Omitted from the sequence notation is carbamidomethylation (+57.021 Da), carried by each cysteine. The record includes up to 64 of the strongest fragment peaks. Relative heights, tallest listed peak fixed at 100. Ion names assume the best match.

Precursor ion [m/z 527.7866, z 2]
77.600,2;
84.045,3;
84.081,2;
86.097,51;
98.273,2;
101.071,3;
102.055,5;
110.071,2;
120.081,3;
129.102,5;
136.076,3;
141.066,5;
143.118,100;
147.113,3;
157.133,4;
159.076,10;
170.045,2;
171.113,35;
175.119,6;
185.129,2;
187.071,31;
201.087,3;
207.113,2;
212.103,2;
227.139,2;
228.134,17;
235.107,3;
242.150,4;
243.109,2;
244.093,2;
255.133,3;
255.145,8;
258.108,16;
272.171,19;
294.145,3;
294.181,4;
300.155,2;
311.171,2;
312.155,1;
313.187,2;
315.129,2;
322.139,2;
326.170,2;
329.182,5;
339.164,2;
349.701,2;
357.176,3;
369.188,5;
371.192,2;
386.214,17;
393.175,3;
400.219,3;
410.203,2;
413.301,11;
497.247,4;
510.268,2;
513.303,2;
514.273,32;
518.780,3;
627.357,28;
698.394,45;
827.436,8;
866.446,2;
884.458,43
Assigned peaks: {"imm E-H2O": 84.05, "imm L/I": 86.10, "imm Q": 101.07, "imm E": 102.06, "a2": 143.12, "internal AL-CO": 157.13, "internal GE-CO": 159.08, "b2": 171.11, "y1": 175.12, "internal AL": 185.13, "internal GE": 187.07, "internal EA": 201.09, "internal NP": 212.10, "b3": 228.13, "internal LQ": 242.15, "internal QN": 243.11, "y2-NH3": 255.15, "internal GEA": 258.11, "y2": 272.17, "internal LGE": 300.16, "internal ALQ": 313.19, "a4": 329.18, "b4-H2O": 339.16, "y6^2": 349.70, "b4": 357.18, "y3-NH3": 369.19, "internal LGEA": 371.19, "y3": 386.21, "b5-H2O": 410.20, "y4-NH3": 497.25, "y4": 514.27, "parent-H2O^2": 518.78, "y5": 627.36, "y6": 698.39, "y7": 827.44, "y8-H2O": 866.45, "y8": 884.46}
Suggested sequence: GLGEALQNPR (almost certain, 99%)
Chemical formula: C44H75N15O15
Calculated monoisotopic mass: 1053.5567 Da
Error: +1.8 ppm
Matched intensity: 87%
Bond coverage: 8 of 9
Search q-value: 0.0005
Taxon: Coprothermobacter proteolyticus
Residues whose order the peaks leave open: G1-L2

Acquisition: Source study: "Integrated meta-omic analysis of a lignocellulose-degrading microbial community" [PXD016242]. Experimental condition: organism: SEM1b microbial consortium (Ruminiclostridium thermocellum, Coprothermobacter proteolyticus, Methanothermobacter thermautotrophicus and others); material: cells from culture; medium: spruce cellulose medium; time: 13 h. Protease for the digest: trypsin. Setup: Q Exactive, HCD.